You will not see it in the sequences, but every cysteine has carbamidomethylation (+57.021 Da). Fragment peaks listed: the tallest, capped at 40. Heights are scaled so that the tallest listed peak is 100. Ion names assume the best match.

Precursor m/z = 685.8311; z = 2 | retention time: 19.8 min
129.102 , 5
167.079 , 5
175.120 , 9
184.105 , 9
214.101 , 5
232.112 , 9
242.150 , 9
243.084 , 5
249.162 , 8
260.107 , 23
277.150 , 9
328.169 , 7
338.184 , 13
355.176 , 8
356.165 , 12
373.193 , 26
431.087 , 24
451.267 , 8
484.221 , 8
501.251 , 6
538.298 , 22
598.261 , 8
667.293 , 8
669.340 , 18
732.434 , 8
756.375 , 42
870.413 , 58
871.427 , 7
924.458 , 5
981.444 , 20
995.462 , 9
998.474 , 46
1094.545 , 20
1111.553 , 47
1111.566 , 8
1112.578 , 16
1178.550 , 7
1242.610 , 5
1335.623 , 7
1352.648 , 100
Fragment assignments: y1 at 175.120; y2 at 338.184; y3 at 451.267; y4 at 538.298; y5 at 669.340; y6 at 756.375; y7 at 870.413; y8 at 998.474; y9 at 1111.553; y10 at 1242.610; b2 at 260.107; b3 at 373.193; b4 at 501.251; y8-NH3 at 981.444; y9-NH3 at 1094.545; b2-NH3 at 243.084; b3-H2O at 355.176; b3-NH3 at 356.165; b4-NH3 at 484.221; b5-NH3 at 598.261; b10-H2O at 1178.550; a2 at 232.112; LQ internal at 242.150
Top candidate: QMLQNSMSLYR [99%]
Calculated monoisotopic mass: 1369.6482 Da
Intensity explained: 64%
Bonds covered: 10 of 10
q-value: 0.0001
Measured neutral mass: 1369.648 Da
Order not shown by the fragments: none

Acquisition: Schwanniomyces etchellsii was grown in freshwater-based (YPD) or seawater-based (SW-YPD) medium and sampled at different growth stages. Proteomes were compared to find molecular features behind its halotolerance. Experimental condition: organism: Schwanniomyces etchellsii; strain: CECT 11406; material: yeast cells. Digestion of the proteins employed trypsin. Spectra from TripleTOF 6600+.